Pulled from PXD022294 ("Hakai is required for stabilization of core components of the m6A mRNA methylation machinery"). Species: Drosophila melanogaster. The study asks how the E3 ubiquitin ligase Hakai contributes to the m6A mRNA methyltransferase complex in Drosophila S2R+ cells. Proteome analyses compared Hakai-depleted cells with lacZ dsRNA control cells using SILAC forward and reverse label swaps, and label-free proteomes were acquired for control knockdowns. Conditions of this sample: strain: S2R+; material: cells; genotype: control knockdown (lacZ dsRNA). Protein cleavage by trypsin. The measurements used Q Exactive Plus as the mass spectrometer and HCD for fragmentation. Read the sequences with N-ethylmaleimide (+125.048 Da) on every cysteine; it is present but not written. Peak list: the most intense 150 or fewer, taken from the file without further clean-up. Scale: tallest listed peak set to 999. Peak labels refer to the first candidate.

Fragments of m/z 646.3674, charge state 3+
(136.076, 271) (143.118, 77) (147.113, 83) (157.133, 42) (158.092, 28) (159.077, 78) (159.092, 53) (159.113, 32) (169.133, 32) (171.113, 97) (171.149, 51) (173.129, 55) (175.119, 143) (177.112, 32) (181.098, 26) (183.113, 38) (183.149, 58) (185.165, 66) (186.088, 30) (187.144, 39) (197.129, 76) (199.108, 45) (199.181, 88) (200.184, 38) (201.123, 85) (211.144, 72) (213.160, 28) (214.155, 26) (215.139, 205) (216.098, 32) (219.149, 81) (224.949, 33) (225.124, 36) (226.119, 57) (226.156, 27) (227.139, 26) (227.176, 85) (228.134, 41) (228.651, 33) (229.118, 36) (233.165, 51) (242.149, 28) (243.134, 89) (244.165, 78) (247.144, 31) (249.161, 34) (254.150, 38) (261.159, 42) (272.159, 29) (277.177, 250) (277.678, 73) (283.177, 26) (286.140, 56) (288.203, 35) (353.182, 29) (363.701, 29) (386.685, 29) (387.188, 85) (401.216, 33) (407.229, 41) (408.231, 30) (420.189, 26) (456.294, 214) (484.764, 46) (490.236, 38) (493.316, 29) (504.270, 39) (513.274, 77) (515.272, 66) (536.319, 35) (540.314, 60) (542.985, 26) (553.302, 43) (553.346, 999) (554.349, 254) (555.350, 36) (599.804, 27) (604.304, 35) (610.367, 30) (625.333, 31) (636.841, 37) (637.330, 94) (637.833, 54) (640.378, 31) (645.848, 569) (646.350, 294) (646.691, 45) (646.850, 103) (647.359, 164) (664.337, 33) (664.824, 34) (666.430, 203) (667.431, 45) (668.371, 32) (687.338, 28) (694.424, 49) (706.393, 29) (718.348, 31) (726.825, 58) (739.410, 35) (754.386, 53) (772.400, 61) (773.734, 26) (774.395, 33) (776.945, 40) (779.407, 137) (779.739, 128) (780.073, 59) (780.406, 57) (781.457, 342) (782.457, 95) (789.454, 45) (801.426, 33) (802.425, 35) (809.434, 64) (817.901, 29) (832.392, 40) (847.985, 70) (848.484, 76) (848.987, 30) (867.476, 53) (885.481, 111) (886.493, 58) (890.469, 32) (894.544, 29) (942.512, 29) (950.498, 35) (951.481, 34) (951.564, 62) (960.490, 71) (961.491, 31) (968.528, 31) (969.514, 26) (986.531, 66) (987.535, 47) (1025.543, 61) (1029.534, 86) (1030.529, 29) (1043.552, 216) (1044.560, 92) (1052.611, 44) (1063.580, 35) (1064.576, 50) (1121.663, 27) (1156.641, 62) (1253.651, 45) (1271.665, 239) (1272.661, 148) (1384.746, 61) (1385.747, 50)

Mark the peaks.
175.119,y1 +R
288.203,y2 +I
456.294,y4 +PA
228.651,y4++
553.346,y5 +P
277.177,y5++
666.430,y6 +L
781.457,y7 +D
894.544,y8 +I
951.564,y9 +G
1052.611,y10 +T
847.985,y15++
243.134,b2 +EL
625.333,b5 +PRE
772.400,b6 +F
885.481,b7 +L
986.531,b8 +T
1043.552,b9 +G
1156.641,b10 +I
1271.665,b11 +D
1384.746,b12 +L
158.092,y1-NH3
536.319,y5-NH3
225.124,b2-H2O
754.386,b6-H2O
867.476,b7-H2O
968.528,b8-H2O
969.514,b8-NH3
484.764,b8-H2O++
1025.543,b9-H2O
513.274,b9-H2O++
1253.651,b11-H2O
215.139,a2
143.118,GI-CO internal
159.077,TG internal
171.113,GI internal
183.149,LP-CO internal
201.123,ID-CO internal
211.144,LP internal
229.118,ID internal
233.165,FL-CO internal
254.150,LTG-H2O internal
261.159,FL internal
272.159,LTG internal
286.140,GID internal
387.188,TGID internal
277.678,y5++ isotope
554.349,y5 isotope
555.350,y5 2nd isotope
667.431,y6 isotope
782.457,y7 isotope
848.484,y15++ isotope
848.987,y15++ 2nd isotope
987.535,b8 isotope
1044.560,b9 isotope
1272.661,b11 isotope
1385.747,b12 isotope

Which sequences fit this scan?
#1 ELPREFLTGIDLPPAIR: very high, 99%

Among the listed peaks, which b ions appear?
b2, b5, b6, b7, b8, b9, b10, b11 and b12.

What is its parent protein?
MIP04818p (CG14786-RA, C3KGM3), residues 346 to 362 (shared; other genes: 1).

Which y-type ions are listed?
y1, y2, y4, y5, y6, y7, y8, y9, y10 and y15.